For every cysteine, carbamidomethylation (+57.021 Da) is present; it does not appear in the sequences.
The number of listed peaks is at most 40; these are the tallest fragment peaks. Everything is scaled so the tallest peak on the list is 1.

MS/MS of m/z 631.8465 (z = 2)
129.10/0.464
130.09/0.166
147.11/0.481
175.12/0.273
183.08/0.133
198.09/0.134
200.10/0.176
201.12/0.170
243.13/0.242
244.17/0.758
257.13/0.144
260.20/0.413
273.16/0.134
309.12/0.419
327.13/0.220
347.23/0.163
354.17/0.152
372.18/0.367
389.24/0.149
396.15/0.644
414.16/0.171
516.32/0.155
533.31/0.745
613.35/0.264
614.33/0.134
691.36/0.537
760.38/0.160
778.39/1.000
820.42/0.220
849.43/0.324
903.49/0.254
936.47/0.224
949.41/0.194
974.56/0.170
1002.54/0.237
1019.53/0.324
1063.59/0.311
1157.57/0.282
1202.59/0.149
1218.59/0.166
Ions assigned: 147.11 y1 +K; 244.17 y2 +P; 1063.59 y10; 200.10 b2 +AQ; 257.13 b3 +G; 1019.53 b10; 129.10 y1-18; 130.09 y1-17; 183.08 b2-17
Peptide call: AQGALLNHVDPK 90%
Calculated monoisotopic mass: 1261.6779 Da
Precursor mass error: +0.4 ppm
Intensity explained: 25%
Bonds covered: 4 of 11

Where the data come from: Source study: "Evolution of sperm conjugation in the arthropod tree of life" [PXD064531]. The sample: organism: Cuerna striata; material: spermatostyles (pooled from several males); extract: SDS-PAGE gel slice, in-gel tryptic digest; fraction: gel slice 2. For digestion, trypsin was used. Instrument of acquisition: Orbitrap Fusion Lumos.